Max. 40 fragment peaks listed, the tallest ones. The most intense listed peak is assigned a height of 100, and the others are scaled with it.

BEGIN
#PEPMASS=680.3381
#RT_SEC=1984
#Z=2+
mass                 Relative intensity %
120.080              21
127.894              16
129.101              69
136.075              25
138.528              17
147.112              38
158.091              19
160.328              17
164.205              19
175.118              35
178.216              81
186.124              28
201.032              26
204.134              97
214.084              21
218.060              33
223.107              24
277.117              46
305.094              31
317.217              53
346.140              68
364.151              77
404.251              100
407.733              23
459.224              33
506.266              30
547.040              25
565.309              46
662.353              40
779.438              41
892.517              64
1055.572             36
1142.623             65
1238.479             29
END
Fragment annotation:
129.101 y1-H2O
1142.623 y9
892.517 y7
779.438 y6
147.112 y1
1055.572 y8
218.060 b2
305.094 b3
136.075 immonium Y
Possible sequences:
* GC[Carbamidomethyl]SYLLNNYKK [firm, 99%]
Modifications: carbamidomethylation on C2
Chemical formula: C60H94N16O18S
Monoisotopic mass: 1358.6653 Da
Mass error: -2.7 ppm
Backbone bonds with an ion: 5 of 10
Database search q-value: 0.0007
Organism: Homo sapiens
Measured neutral mass: 1358.662 Da
Residues the ladder does not order: G1-C2, L6-K10

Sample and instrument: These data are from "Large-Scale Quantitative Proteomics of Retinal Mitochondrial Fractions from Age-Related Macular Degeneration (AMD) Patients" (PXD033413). Taxonomy: Homo sapiens. Experimental condition: material: retinal pigment epithelium, organelle-enriched fraction; clinical group: no AMD (Minnesota Grading System stage 1). Digestion was done with trypsin. Instrument for these spectra: Orbitrap Fusion Lumos.